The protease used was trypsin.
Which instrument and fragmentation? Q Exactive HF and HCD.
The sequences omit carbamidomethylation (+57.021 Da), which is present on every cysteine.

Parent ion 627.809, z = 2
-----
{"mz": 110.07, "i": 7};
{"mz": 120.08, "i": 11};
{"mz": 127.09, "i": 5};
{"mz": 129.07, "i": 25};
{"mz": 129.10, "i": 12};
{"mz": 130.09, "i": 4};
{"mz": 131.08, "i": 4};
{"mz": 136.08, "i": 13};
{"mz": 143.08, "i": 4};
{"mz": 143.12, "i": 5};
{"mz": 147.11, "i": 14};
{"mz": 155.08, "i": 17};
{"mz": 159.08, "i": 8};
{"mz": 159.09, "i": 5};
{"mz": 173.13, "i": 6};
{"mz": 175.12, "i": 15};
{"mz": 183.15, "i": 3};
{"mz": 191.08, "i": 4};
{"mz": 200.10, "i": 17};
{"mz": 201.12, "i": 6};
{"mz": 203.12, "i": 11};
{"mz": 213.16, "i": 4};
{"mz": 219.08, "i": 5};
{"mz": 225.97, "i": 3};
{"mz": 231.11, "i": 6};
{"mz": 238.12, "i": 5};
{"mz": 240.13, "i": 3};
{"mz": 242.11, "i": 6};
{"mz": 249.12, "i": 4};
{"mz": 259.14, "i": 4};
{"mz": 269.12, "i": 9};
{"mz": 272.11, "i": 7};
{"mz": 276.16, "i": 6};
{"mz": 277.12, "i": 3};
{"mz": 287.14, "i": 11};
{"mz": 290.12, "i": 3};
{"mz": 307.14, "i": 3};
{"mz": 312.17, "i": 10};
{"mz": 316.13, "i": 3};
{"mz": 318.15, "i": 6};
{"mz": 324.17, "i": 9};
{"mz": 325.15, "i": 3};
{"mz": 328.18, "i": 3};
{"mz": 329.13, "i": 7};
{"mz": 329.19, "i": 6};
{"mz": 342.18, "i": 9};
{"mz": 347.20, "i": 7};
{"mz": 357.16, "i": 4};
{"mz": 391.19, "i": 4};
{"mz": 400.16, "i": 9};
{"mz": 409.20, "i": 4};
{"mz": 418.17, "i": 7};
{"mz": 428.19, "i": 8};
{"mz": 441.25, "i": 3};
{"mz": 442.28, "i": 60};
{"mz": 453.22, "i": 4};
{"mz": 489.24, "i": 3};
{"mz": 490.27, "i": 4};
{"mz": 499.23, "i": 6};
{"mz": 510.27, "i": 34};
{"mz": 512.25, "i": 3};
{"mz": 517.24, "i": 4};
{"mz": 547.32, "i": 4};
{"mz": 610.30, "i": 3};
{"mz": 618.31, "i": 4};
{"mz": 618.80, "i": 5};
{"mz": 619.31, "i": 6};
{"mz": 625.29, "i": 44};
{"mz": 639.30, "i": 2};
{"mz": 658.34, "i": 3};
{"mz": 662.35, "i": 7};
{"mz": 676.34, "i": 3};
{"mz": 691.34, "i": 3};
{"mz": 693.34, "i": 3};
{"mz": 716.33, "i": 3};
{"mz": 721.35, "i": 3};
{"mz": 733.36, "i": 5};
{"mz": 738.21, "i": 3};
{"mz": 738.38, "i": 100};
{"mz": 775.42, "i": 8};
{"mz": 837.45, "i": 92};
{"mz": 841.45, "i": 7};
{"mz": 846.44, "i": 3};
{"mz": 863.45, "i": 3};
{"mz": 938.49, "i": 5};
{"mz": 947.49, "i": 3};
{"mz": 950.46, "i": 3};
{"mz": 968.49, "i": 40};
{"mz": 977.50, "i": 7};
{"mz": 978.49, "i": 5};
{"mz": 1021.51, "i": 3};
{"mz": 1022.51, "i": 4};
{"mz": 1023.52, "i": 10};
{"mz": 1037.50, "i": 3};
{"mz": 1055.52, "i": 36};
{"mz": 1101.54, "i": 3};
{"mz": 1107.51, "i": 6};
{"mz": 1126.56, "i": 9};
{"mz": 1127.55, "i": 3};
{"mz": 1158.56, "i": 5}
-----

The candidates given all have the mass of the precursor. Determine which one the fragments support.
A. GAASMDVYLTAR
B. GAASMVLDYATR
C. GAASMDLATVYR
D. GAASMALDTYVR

Result: B, GAASMVLDYATR.

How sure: firm
Fragment assignments:
738.38 y6
837.45 y7
625.29 y5
968.49 y8
1055.52 y9
510.27 y4
129.07 b2
200.10 b3
175.12 y1
136.08 immonium Y
203.12 int MV-CO
287.14 b4
1126.56 y10
400.16 b5-H2O
269.12 b4-H2O
159.08 int AS
272.11 int ASM-H2O
418.17 b5
347.20 y3
231.11 int MV
318.15 int SMV
499.23 b6-H2O
619.31 precursor-H2O^2 isotope
276.16 y2
329.19 y3-H2O
219.08 int SM
618.80 precursor-H2O^2
143.08 int AA
259.14 y2-NH3
191.08 int SM-CO
517.24 b6
131.08 int AS-CO
213.16 int VL
1037.50 y9-H2O
290.12 int ASM
721.35 y6-NH3